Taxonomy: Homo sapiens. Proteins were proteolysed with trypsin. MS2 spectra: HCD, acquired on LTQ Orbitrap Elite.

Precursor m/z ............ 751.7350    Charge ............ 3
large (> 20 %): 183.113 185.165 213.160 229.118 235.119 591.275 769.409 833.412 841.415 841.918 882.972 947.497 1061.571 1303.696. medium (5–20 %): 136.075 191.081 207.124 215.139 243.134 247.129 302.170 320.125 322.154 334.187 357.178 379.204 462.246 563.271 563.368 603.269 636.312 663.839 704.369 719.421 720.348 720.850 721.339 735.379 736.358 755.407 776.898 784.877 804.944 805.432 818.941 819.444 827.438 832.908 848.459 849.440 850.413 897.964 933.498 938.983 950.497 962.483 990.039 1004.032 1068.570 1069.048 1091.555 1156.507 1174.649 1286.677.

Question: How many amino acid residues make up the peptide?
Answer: Number of residues: 20.

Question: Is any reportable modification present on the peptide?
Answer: No, there is none to report.

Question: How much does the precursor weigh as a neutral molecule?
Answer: That works out to 2252.183 Da: (m/z − 1.00728) × 3.

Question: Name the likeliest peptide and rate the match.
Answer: VILGAHQEVNLEPHVQEIEV
Reliability: 99%
Other possibilities: nothing close

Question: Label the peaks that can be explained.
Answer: a_2 at 185.17, internal-PH-CO at 207.12, b_2 at 213.16, internal-LE-CO at 215.14, y_2-H2O at 229.12, internal-PH at 235.12, internal-LE at 243.13, y_2 at 247.13, internal-PHV at 334.19, internal-QEV at 357.18, internal-PHVQ at 462.25, internal-PHVQEI at 704.37, b_7 at 719.42, b_14++ at 769.41, b_15++ at 818.94, b_15++ isotope at 819.44, b_8 at 848.46, b_16++ at 882.97, b_17-NH3++ at 938.98, b_17++ at 947.50, y_8 at 950.50, b_18++ at 1004.03, b_10 at 1061.57, b_19++ at 1068.57, y_19-NH3++ at 1069.05, b_11 at 1174.65, b_12-NH3 at 1286.68, b_12 at 1303.70

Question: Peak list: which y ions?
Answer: y2 and y8.

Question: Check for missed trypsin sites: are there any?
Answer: Missed cleavages: none.